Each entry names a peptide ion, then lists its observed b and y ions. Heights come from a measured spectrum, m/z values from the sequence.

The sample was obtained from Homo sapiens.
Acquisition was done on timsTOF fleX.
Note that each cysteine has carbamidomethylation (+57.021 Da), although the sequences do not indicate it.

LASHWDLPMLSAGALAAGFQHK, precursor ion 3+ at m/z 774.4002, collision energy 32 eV
m/z:379.70; I:42; label:y7++
m/z:436.24; I:83; label:y8++
m/z:460.73; I:41; label:b8++
m/z:471.76; I:22; label:y9++
m/z:500.27; I:57; label:y10++
m/z:535.79; I:100; label:y11++
m/z:559.30; I:36; label:y4
m/z:579.31; I:39; label:y12++
m/z:582.80; I:90; label:b10++
m/z:616.32; I:32; label:y5
m/z:626.31; I:44; label:b11++
m/z:635.85; I:38; label:y13++
m/z:687.36; I:27; label:y6
m/z:690.34; I:71; label:b13++
m/z:725.86; I:22; label:b14++
m/z:749.90; I:71; label:y15++
m/z:758.39; I:46; label:y7
m/z:782.40; I:56; label:b15++
m/z:823.41; I:25; label:b7
m/z:863.95; I:76; label:y17++
m/z:871.48; I:49; label:y8
m/z:942.52; I:13; label:y9
m/z:956.99; I:59; label:y18++
m/z:999.54; I:46; label:y10
m/z:1051.50; I:46; label:b9
m/z:1070.57; I:39; label:y11
m/z:1088.04; I:32; label:b21++
m/z:1157.61; I:21; label:y12
m/z:1164.59; I:14; label:b10
m/z:1379.68; I:18; label:b13
m/z:1450.71; I:27; label:b14

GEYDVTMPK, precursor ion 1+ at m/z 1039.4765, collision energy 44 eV
m/z:465.16; I:80; label:b4
m/z:476.25; I:100; label:y4
m/z:575.32; I:72; label:y5
m/z:665.28; I:56; label:b6
m/z:796.32; I:68; label:b7
m/z:853.41; I:75; label:y7
m/z:982.46; I:74; label:y8

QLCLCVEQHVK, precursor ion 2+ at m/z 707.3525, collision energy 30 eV
m/z:402.18; I:66; label:b3
m/z:511.30; I:100; label:y4
m/z:515.26; I:36; label:b4
m/z:640.34; I:52; label:y5
m/z:739.41; I:16; label:y6
m/z:899.44; I:31; label:y7
m/z:1012.52; I:55; label:y8
m/z:1172.56; I:65; label:y9

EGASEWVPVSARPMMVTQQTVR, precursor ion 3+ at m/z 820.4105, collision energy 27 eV
m/z:474.18; I:59; label:b5
m/z:660.26; I:54; label:b6
m/z:673.86; I:56; label:y11++
m/z:749.36; I:24; label:b14++
m/z:752.89; I:79; label:y13++
m/z:759.33; I:36; label:b7
m/z:850.95; I:100; label:y15++
m/z:900.48; I:42; label:y16++
m/z:955.45; I:35; label:b9
m/z:993.52; I:73; label:y17++
m/z:1042.48; I:53; label:b10
m/z:1058.05; I:60; label:y18++
m/z:1101.56; I:78; label:y19++
m/z:1143.06; I:56; label:b21++

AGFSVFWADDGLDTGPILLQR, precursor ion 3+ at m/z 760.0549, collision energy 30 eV
m/z:303.18; I:57; label:y2
m/z:370.24; I:100; label:y6++
m/z:398.76; I:44; label:y7++
m/z:416.26; I:42; label:y3
m/z:449.28; I:63; label:y8++
m/z:462.23; I:72; label:b5
m/z:506.79; I:72; label:y9++
m/z:529.35; I:29; label:y4
m/z:563.33; I:50; label:y10++
m/z:609.30; I:49; label:b6
m/z:642.43; I:49; label:y5
m/z:706.87; I:55; label:y13++
m/z:739.48; I:81; label:y6
m/z:742.39; I:67; label:y14++
m/z:795.38; I:76; label:b7
m/z:796.50; I:41; label:y7
m/z:835.43; I:44; label:y15++
m/z:866.42; I:48; label:b8
m/z:897.55; I:38; label:y8
m/z:908.97; I:38; label:y16++
m/z:1012.58; I:51; label:y9
m/z:1153.49; I:18; label:b11
m/z:1266.58; I:10; label:b12
m/z:1381.61; I:30; label:b13

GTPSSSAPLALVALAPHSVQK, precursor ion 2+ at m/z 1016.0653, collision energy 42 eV
m/z:430.19; I:100; label:b5
m/z:461.27; I:12; label:y4
m/z:588.26; I:53; label:b7
m/z:695.38; I:73; label:y6
m/z:766.42; I:54; label:y7
m/z:798.40; I:77; label:b9
m/z:869.44; I:61; label:b10
m/z:879.50; I:23; label:y8
m/z:950.54; I:39; label:y9
m/z:982.52; I:49; label:b11
m/z:1049.61; I:40; label:y10
m/z:1081.59; I:58; label:b12
m/z:1162.69; I:28; label:y11
m/z:1233.73; I:24; label:y12
m/z:1336.75; I:32; label:b15

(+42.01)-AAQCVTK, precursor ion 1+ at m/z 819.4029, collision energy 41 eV
m/z:347.23; I:38; label:y3
m/z:473.18; I:89; label:b4
m/z:507.26; I:100; label:y4
m/z:572.25; I:15; label:b5
m/z:673.30; I:38; label:b6
m/z:706.36; I:44; label:y6